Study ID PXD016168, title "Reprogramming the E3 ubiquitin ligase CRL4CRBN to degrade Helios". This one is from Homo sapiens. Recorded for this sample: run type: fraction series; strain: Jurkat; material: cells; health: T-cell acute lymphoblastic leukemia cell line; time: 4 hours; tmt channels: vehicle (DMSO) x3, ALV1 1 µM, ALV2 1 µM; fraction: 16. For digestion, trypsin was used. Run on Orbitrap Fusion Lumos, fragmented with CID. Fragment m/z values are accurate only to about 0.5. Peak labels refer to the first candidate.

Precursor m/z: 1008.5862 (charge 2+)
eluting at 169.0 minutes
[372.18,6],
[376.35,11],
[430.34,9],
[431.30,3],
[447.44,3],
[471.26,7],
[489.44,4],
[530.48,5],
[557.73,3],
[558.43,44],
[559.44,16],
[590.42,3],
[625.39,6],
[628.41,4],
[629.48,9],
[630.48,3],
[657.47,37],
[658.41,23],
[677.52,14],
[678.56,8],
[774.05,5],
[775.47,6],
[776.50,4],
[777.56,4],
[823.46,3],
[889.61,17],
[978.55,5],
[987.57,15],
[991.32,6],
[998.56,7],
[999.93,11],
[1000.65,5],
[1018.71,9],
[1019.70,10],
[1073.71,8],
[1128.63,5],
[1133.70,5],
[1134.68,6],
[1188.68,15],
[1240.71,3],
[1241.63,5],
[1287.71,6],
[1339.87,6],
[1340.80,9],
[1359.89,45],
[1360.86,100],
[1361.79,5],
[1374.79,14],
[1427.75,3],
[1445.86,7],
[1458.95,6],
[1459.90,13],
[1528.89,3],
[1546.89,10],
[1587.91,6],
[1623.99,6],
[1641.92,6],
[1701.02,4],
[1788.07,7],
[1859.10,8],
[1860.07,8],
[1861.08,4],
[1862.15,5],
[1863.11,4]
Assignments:
y1 376.35
b2 430.34
b2 isotope 431.30
y2 489.44
a3 530.48
b3 558.43
b3 isotope 559.44
y3 590.42
a4 629.48
b4 657.47
y4 677.52
y4 isotope 678.56
y6 889.61
b7 998.56
parent-H2O 2+ 999.93
y7-H2O 1000.65
y7 1018.71
y8 1133.70
b9 1240.71
b10 1339.87
y10 1359.89
y11 1458.95
b13-NH3 1623.99
Match: (tmt)-SLQVPEDELVSTLK(tmt)
ID confidence: high
Competing matches: nothing close
Theoretical neutral mass: 2015.1556 Da; Precursor error: +1.1 ppm; Bond coverage: 11 of 13; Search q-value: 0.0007; From protein: Ubiquitin-like protein 4A (UBL4A, P11441); Location: 14-27; Taxon: Homo sapiens; Cleavage: one end was not made by the enzyme; Order not shown by the fragments: S1-L2, P5-E6